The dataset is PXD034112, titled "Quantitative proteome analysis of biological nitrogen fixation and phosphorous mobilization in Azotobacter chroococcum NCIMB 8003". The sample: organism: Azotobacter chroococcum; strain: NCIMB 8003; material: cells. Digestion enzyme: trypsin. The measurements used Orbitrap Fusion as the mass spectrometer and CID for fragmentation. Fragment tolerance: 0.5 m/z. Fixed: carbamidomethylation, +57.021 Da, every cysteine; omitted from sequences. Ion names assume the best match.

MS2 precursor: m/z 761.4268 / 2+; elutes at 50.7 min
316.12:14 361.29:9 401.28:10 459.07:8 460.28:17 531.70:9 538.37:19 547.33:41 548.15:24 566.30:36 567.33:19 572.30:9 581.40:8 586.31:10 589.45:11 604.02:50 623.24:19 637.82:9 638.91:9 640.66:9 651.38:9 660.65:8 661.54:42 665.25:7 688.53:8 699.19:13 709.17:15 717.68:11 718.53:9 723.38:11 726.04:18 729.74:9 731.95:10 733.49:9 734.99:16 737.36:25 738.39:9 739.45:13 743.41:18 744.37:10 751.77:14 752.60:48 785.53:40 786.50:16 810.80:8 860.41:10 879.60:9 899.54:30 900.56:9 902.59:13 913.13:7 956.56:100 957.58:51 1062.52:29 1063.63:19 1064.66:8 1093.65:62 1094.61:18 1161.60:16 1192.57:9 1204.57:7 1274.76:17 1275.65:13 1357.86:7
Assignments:
361.29,y3
460.28,y4
589.45,y5
785.53,y7
899.54,y8
956.56,y9
1093.65,y10
547.33,y10++
604.02,y11++
661.54,y12++
316.12,b3
566.30,b5
623.24,b6
737.36,b7
1062.52,b10
1161.60,b11
581.40,b11++
1274.76,b12
572.30,y5-NH3
1357.86,b13-H2O
401.28,a4
538.37,a5 or y10-H2O++
752.60,precursor-H2O++
738.39,b7 iso1
786.50,y7 iso1
900.56,y8 iso1
957.58,y9 iso1
1063.63,b10 iso1
1094.61,y10 iso1
1275.65,b12 iso1
Ranking: {"SIDIHGNPVEVITK": "99%"}
Modified residues: none
Theoretical neutral mass: 1520.8199 Da
Precursor error: +12.6 ppm
Cleavages seen: 10 of 13
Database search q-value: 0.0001
Neutral mass: 1520.839 Da
Residues the ladder does not order: S1-I2, P8-V9, T13-K14